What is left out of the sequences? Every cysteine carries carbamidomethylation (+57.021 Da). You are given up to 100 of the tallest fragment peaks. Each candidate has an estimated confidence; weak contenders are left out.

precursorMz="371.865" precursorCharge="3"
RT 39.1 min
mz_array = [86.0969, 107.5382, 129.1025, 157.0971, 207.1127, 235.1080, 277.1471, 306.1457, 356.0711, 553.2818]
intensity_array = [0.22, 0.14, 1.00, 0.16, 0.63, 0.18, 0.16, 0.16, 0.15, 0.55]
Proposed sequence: GVSFAVPHGSR - 0.60
Peak identities: a2 at 129.1025, internal SF-CO at 207.1127, y5 at 553.2818, internal SF at 235.1080, internal SFA at 306.1457, y5++ at 277.1471, b2 at 157.0971

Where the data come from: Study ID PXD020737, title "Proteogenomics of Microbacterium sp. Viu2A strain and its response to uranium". The sample was taken from Microbacterium sp. The sample: strain: Viu2A. Proteolysis: trypsin. Which instrument? Q Exactive HF.